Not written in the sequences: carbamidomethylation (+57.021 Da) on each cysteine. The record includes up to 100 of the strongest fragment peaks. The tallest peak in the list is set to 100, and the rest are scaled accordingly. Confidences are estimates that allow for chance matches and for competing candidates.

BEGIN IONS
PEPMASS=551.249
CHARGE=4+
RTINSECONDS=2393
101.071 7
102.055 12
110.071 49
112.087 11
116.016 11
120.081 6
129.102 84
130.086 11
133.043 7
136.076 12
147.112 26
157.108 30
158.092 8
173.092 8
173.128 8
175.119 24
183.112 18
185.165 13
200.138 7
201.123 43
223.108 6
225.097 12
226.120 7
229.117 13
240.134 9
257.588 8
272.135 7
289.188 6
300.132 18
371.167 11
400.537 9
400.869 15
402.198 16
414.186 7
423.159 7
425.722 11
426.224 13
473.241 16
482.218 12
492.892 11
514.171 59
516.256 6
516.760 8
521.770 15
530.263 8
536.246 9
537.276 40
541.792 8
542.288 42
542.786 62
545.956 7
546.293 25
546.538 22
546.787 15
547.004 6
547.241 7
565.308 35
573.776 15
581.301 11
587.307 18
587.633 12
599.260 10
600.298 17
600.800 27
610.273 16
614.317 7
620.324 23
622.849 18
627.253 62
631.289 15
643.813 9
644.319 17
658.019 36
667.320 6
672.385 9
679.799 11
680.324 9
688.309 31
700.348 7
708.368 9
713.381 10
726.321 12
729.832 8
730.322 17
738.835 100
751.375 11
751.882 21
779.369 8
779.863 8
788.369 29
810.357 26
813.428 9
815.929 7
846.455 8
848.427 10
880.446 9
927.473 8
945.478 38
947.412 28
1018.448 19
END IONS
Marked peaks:
mz,ion
175.119,y1 +R
482.218,y3 +FC
610.273,y4 +Q
810.357,y6 +AE
947.412,y7 +H
1018.448,y8 +A
573.776,y9++ +K
631.289,y10++ +D
688.309,y11++ +N
738.835,y12++ +T
492.892,y12+++
788.369,y13++ +V
225.097,b2 +HS
514.171,b4 +EC
257.588,b4++
627.253,b5 +I
726.321,b6 +V
414.186,b7++ +T
157.108,y1-H2O
158.092,y1-NH3
679.799,y11-NH3++
729.832,y12-H2O++
730.322,y12-NH3++
779.369,y13-H2O++
779.863,y13-NH3++
599.260,a5
101.071,Q immonium
102.055,E immonium
110.071,H immonium
112.087,R-NH3 immonium
120.081,F immonium
133.043,C(cam) immonium
Top candidate: HSECIVTNDKAHAEQFCR (confidence 99%)
Elemental formula: C90H140N30O31S2; Calculated monoisotopic mass: 2200.9742 Da; Share of listed intensity explained: 38%; Cleavages seen: 13 of 17; Order not fixed by the main ion series: H1-S2, E3-C4, A13-E14, F16-C17
Likely interfering peptide: RPPADYIGGR/2 at m/z 551.29, with b5 537.276, y5 565.308, y7 751.375, b7 813.428, y8 848.427, y9 945.478

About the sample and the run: The digesting enzyme was trypsin. Precursors were fragmented using HCD; instrument: Orbitrap Exploris 480.